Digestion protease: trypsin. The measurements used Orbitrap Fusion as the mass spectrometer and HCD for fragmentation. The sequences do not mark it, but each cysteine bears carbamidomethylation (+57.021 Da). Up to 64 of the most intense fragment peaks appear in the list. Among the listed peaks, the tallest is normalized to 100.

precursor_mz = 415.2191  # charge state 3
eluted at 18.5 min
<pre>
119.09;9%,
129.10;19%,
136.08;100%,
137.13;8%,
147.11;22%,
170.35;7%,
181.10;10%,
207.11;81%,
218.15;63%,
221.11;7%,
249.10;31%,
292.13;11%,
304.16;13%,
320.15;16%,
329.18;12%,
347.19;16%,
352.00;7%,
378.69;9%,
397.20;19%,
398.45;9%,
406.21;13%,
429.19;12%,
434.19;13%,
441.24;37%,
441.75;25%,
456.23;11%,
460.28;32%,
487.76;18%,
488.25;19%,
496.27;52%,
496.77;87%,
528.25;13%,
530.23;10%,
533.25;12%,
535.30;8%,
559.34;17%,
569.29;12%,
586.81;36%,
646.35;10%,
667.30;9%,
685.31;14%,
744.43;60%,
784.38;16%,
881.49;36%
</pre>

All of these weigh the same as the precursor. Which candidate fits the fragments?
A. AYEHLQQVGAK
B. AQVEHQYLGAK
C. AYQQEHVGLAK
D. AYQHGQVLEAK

Chosen: D (AYQHGQVLEAK).

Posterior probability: 99%
Peak labels: {"129.10": "y1-H2O", "136.08": "Imm-Y", "147.11": "y1", "207.11": "a2", "218.15": "y2", "292.13": "internal YQ", "329.18": "y3-H2O", "347.19": "y3", "429.19": "internal YQH", "441.24": "y8++", "460.28": "y4", "496.27": "y9-H2O++", "496.77": "y9-NH3++", "559.34": "y5", "586.81": "y10++", "667.30": "b6-H2O", "685.31": "b6", "744.43": "y7", "784.38": "b7", "881.49": "y8"}